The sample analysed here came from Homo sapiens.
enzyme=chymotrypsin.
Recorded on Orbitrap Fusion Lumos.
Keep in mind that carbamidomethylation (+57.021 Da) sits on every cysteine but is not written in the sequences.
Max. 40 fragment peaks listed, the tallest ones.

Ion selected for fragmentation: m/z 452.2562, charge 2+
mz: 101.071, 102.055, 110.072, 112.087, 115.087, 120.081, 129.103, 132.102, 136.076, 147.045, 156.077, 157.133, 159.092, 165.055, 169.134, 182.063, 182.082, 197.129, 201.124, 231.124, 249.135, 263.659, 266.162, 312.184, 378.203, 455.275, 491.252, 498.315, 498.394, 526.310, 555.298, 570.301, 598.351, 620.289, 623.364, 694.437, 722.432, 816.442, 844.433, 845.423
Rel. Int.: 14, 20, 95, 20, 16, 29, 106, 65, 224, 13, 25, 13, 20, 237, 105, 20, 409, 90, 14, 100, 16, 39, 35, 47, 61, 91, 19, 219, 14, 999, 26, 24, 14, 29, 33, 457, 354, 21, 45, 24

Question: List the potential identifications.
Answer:
* RIGAGAPVY 98%

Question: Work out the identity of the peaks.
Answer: 112.087 is imm(R-NH3) | 136.076 is imm(Y) | 169.134 is int. PV-CO | 182.082 is y1+ | 197.129 is int. PV | 263.659 is b6++ | 312.184 is b7++ | 378.203 is y3+ | 455.275 is b5+ | 498.315 is a6+ | 526.310 is b6+ | 623.364 is b7+ | 694.437 is a8+ | 722.432 is b8+

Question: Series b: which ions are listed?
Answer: b5, b6, b7 and b8.